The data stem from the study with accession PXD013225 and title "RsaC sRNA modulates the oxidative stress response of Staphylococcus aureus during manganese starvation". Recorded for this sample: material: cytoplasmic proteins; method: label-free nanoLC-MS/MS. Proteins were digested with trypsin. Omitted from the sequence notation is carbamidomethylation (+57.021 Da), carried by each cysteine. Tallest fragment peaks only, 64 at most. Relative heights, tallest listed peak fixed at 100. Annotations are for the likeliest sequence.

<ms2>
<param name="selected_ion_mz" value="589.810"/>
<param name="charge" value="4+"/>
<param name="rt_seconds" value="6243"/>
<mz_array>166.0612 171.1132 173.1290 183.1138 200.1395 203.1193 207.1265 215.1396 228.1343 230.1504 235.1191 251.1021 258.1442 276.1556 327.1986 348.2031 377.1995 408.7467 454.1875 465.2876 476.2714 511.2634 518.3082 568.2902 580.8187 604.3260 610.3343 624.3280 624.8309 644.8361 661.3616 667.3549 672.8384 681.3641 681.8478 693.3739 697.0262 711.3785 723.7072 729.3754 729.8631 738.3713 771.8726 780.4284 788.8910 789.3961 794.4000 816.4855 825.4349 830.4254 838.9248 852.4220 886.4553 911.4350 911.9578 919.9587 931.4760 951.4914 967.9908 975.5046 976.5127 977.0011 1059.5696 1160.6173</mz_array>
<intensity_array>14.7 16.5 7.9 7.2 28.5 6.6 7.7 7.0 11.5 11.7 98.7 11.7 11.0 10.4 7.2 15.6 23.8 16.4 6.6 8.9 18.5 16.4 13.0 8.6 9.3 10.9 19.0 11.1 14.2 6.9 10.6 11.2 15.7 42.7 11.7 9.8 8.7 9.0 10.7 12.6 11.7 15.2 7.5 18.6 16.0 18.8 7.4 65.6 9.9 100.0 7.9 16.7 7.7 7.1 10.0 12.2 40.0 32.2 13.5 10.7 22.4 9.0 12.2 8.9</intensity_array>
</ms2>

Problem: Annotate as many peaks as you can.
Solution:
y2 +EK	276.1556
y3 +T	377.1995
y4 +V	476.2714
y5 +Q	604.3260
y7 +PE	830.4254
y8 +T	931.4760
y9 +K	1059.5696
y10 +T	1160.6173
y10++	580.8187
y11++ +S	624.3280
y13++ +NN	738.3713
y14++ +T	788.8910
y16++ +YV	919.9587
y17++ +L	976.5127
y18+++ +H	697.0262
y19+++ +P	729.3754
b2 +GI	171.1132
b4++ +PH	203.1193
b5 +L	518.3082
b6 +Y	681.3641
y2-H2O	258.1442
y12-NH3++	672.8384
y13-NH3++	729.8631
y16-NH3++	911.4350
y17-NH3++	967.9908
int QV-CO	200.1395
int QV	228.1343
int TK	230.1504
int PH	235.1191
int IPH	348.2031
int PHLY	511.2634
int PHLYV	610.3343
int PHLYVT	711.3785
y11++ isotope	624.8309
y14++ isotope	789.3961

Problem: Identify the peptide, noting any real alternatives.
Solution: GIPHLYVTNNSTKTPEQVTEK
Confidence: 99%

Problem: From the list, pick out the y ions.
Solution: y2, y3, y4, y5, y7, y8, y9, y10, y11, y13, y14, y16, y17, y18 and y19.

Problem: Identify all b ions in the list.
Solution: b2, b4, b5 and b6.

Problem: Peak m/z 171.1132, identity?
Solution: You are looking at b2 at m/z 171.1132, which corresponds to the first 2 residues (GI), charge 1+.

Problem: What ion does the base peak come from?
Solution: The ion observed at m/z 830.4254 is y7. It represents the last 7 residues (PEQVTEK), charge 1+.